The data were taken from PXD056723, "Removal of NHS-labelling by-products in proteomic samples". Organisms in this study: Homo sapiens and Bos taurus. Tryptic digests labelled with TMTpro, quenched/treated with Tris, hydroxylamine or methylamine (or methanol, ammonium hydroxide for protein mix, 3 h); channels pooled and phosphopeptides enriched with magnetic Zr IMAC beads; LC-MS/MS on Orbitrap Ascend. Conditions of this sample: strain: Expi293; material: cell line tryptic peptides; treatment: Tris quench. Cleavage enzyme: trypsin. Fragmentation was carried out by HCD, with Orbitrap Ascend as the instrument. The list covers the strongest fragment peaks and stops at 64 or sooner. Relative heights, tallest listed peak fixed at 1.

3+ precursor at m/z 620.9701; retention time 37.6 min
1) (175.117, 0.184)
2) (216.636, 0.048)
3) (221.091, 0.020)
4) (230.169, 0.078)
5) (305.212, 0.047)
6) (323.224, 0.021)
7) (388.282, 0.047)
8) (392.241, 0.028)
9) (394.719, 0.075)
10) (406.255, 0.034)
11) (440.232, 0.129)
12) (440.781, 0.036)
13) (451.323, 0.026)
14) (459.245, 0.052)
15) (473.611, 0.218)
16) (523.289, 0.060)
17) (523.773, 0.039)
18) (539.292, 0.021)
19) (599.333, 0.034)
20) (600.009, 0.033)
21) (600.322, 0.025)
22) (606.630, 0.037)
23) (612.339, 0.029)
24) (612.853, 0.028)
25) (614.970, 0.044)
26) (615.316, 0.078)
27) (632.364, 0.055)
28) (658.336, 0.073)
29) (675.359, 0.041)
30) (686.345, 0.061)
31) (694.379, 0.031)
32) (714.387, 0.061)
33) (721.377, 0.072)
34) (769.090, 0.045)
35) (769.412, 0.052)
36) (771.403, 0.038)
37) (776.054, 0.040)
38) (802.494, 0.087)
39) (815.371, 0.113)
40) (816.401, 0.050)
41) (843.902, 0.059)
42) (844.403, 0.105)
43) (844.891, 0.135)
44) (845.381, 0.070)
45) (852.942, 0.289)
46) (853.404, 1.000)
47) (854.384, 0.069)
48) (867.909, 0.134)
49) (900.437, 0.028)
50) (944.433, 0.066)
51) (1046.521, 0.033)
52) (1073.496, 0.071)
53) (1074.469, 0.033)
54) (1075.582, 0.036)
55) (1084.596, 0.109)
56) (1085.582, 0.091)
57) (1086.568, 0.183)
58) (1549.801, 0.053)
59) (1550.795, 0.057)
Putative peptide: (tmtpro)-SMYEEEINETRR
Probability correct: 0.99
PTMs: a TMTpro tag on the N-terminus | Calculated mass: 1859.9008 Da | Precursor mass error: -6.6 ppm | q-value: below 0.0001 | Protein: Lamin-B1 (LMNB1, P20700) | Location: 210-221 | Protein's organism: Homo sapiens | Observed mass: 1859.888 Da
Marked peaks: 175.12 y1 +R, 216.64 y3²⁺ +TR, 675.36 y5 +NE, 394.72 y6²⁺ +I, 459.25 y7²⁺ +E, 1046.52 y8 +E, 523.77 y8²⁺, 392.24 b1 +(tmtpro)-S, 523.29 b2 +M, 686.35 b3 +Y, 944.43 b5 +EE, 1073.50 b6 +E, 843.90 b11²⁺, 658.34 y5-NH3, 771.40 y6-NH3, 900.44 y7-NH3, 614.97 prec-H2O³⁺, 305.21 tag ion, 844.40 b11²⁺ M+1